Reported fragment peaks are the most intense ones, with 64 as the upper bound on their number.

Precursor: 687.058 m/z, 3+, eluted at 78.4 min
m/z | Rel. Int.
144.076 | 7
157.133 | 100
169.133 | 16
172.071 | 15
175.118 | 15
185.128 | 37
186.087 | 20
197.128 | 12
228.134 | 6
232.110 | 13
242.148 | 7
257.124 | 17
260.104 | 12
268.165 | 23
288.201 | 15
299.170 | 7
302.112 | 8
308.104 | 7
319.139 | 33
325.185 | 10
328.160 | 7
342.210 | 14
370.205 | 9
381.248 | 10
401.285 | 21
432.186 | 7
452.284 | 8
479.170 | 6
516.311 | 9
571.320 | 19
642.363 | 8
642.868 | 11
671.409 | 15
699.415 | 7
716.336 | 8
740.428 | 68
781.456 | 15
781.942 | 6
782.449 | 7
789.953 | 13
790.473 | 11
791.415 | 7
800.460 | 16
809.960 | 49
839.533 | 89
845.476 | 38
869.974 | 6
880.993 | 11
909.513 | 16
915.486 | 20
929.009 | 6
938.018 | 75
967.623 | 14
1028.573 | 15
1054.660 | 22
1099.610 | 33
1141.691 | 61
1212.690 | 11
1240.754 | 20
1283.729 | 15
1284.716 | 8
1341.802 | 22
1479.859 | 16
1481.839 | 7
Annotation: [(157.133, "a2"), (175.118, "y1"), (185.128, "b2"), (186.087, "internal GGA"), (228.134, "internal LGG"), (242.148, "b3"), (257.124, "internal GGAA"), (288.201, "y2"), (299.170, "b4"), (342.210, "a5"), (370.205, "b5"), (401.285, "y3"), (516.311, "y4"), (671.409, "y12^2"), (781.456, "y14^2"), (809.960, "y15^2"), (839.533, "y7"), (845.476, "y16^2"), (880.993, "y17^2"), (909.513, "y18^2"), (929.009, "y19-18^2"), (938.018, "y19^2"), (967.623, "y8"), (1054.660, "y9"), (1141.691, "y10"), (1240.754, "y11"), (1341.802, "y12")]
Top hit: ALGGAAGGYTVSSKPLIDLLR, 99%
PTMs: none | Formula: C92H155N25O28 | Calculated monoisotopic mass: 2058.1473 Da | Share of listed intensity explained: 59% | Backbone bonds with an ion: 16 of 20 | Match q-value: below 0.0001 | Species: Nasonia vitripennis | Observed mass: 2058.152 Da
Probable co-eluting peptide: NGFC[Carbamidomethyl]VPVAIALDTKGPEIR (3+), giving b2 172.071, b3 319.139, b4 479.170, y5 571.320, y6 699.415, y7 800.460, y8 915.486, y9 1028.573, y10 1099.610, y11 1212.690, y12 1283.729

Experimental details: Species: Nasonia vitripennis. Proteins were subjected to digestion with trypsin. The peptides were measured on Q Exactive HF.